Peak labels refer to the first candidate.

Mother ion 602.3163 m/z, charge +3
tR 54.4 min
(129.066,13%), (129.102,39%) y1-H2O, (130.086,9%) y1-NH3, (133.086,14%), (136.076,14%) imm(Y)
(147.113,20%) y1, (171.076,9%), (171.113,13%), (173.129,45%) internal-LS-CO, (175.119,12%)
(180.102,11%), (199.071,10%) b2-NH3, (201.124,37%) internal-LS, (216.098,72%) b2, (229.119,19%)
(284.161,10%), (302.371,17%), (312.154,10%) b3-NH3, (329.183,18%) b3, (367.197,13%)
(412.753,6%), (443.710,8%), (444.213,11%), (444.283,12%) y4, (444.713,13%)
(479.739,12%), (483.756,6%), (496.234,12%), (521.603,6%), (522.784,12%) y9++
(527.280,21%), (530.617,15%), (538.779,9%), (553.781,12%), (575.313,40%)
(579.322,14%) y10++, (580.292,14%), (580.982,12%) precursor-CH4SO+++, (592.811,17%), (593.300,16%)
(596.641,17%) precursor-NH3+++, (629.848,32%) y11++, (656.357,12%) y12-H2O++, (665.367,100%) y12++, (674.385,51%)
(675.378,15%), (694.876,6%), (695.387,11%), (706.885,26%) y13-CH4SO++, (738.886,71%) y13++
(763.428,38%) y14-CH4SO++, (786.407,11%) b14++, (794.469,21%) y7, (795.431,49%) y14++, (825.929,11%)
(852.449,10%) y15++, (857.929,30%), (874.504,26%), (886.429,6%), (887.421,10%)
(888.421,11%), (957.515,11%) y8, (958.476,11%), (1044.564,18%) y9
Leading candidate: TNLM[+15.9949]ATLSYGHRPLSK
Confidence: 99%
PTMs: oxidation on M4; Chemical formula: C78H129N23O24S; Precursor neutral mass: 1803.927 Da; Order taken from the database: G10-R12, P13-L14

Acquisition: Sample from Homo sapiens. Recorded for this sample: material: cultured breast cancer cells. The protease used was trypsin. Fragmented by HCD.